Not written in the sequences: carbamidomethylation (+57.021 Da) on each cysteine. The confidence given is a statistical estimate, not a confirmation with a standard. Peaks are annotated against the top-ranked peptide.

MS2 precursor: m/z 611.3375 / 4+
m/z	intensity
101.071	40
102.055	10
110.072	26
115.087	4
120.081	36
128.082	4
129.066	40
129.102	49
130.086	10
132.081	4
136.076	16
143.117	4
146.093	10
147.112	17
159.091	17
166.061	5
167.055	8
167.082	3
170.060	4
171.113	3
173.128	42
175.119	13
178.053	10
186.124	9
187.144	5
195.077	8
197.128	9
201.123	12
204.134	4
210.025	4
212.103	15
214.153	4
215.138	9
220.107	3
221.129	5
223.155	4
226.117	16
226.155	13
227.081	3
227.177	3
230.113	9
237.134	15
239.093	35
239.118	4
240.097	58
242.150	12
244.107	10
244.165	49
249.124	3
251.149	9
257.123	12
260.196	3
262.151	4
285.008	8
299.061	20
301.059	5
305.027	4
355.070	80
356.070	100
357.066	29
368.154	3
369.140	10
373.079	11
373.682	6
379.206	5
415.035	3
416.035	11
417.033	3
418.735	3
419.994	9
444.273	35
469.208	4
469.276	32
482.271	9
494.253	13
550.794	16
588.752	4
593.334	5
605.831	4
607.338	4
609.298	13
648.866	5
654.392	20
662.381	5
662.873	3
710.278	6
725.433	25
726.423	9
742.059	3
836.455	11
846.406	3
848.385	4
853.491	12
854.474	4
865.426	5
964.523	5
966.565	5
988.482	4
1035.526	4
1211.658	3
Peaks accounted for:
147.112  y1
244.165  y2
469.276  y4
654.392  y6
725.433  y7
853.491  y8
605.831  y11(2+)
257.123  b2
129.102  y1-H2O
130.086  y1-NH3
226.155  y2-H2O
836.455  y8-NH3
418.735  y8-NH3(2+)
964.523  y9-NH3
240.097  b2-NH3
368.154  b3-H2O
369.140  b3-NH3
609.298  b5-H2O
373.682  b6-H2O(2+)
988.482  b8-NH3
494.253  b8-H2O(2+)
550.794  b9-H2O(2+)
607.338  b10-H2O(2+)
101.071  a1
379.206  internal QLH
102.055  imm(E)
110.072  imm(H)
Interpretation: QQEQLHLQLLTQQQAGKPQPK via the M+1 peak
Match confidence: strong
Molecular formula: C106H177N33O33 | Calculated monoisotopic mass: 2440.3187 Da | Matched intensity: 36% | Organism: Homo sapiens | Precursor neutral mass: 2441.321 Da (M+1 peak) | Order not shown by the fragments: E3-L10, T11-Q13, G16-K17, P18-Q19

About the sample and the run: Species: Homo sapiens. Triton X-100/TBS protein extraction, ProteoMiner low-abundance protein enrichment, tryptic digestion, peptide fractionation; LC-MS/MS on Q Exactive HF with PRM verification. The sample: material: colon tissue; method: LC-MS/MS, Q Exactive HF. Protease: trypsin. Acquired with HCD fragmentation.